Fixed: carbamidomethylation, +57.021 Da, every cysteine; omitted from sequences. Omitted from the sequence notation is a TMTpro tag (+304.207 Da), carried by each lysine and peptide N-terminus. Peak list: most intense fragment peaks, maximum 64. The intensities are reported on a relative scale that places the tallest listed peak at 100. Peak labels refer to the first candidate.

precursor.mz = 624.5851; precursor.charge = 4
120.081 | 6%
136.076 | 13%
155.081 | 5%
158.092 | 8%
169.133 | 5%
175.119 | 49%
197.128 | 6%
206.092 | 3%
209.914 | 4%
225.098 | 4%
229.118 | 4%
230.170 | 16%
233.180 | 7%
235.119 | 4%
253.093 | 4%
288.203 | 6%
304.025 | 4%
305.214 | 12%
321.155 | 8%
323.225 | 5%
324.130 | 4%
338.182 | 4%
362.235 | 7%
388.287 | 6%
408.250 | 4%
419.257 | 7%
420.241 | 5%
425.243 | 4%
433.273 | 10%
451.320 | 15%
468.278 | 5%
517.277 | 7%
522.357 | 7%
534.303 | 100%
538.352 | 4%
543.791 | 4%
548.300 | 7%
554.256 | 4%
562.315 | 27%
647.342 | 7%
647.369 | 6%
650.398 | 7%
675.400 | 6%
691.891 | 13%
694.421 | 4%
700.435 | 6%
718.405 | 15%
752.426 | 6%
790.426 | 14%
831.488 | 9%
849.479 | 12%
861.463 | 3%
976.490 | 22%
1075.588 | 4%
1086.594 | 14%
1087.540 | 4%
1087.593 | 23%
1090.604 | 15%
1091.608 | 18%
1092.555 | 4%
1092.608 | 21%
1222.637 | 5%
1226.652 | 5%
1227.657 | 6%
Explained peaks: 175.12 y1 +R | 338.18 y2 +Y | 534.30 y4 +PV | 691.89 y9++ | 362.24 b1 +G | 433.27 b2 +A | 562.32 b3 +E | 675.40 b4 +L | 790.43 b5 +D | 861.46 b6 +A | 976.49 b7 +D | 158.09 y1-NH3 | 321.16 y2-NH3 | 517.28 y4-NH3 | 155.08 int(PG) | 169.13 int(PV-CO) | 197.13 int(PV) | 225.10 int(DH-CO) | 229.12 int(LD) | 235.12 int(HP) | 253.09 int(DH) | 324.13 int(ADH) | 752.43 int(GFKD) | 849.48 int(PGFKD) | 120.08 F immonium | 136.08 Y immonium | 305.21 tag ion
Candidate: GAELDADHPGFKDPVYR
Confidence in the match: near certain, 99%
Molecular formula: C100[13C]14H173N25[15N]4O33
Intensity explained: 56%
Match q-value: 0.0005
Source protein: Phenylalanine-4-hydroxylase (Pah, P04176)
Position in protein: 139-155
Protein's organism: Rattus norvegicus
Precursor neutral mass: 2494.311 Da
Termini: one end was not made by the enzyme
Residues the ladder does not order: P9-D13, P14-V15

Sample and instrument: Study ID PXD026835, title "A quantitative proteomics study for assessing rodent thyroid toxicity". The sample was obtained from Rattus norvegicus. Cleavage enzyme: trypsin. The instrument was Q Exactive HF, and the fragmentation method was HCD.